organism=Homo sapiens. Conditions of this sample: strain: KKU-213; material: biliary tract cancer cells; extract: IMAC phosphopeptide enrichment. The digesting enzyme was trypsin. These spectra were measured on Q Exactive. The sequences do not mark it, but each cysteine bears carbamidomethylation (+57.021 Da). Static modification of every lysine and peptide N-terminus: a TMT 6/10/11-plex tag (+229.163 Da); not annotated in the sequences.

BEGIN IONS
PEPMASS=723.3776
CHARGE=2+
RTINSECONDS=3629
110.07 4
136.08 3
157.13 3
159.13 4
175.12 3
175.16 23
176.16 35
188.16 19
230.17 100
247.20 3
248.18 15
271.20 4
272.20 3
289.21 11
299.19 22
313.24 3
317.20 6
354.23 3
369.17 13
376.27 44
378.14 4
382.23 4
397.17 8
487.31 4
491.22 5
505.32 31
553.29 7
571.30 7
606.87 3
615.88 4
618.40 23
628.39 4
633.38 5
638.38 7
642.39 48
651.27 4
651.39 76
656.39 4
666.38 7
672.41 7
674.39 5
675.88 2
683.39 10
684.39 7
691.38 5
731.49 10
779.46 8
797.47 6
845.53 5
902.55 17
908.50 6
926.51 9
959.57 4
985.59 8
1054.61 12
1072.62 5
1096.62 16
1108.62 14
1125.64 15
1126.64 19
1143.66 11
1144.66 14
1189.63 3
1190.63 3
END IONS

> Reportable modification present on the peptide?
Yes, the peptide carries phosphorylation on S1 and oxidation on M2.

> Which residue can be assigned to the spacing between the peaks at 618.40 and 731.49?
Between the peaks lies a gap of 113.09, matching leucine or isoleucine (L/I), for which the residue mass is 113.08.

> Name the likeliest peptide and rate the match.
{"S(ph)M(ox)GNLLEK": "99%"}

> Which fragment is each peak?
376.27 = y1 +K, 505.32 = y2 +E, 618.40 = y3 +L, 731.49 = y4 +L, 845.53 = y5 +N, 902.55 = y6 +G, 397.17 = b1 +S(ph), 487.31 = y2-H2O, 985.59 = y7-CH4SO, 651.27 = b4-CH4SO, 369.17 = a1, 674.39 = parent-H3PO4++, 691.38 = parent-CH4SO++, 230.17 = whole tag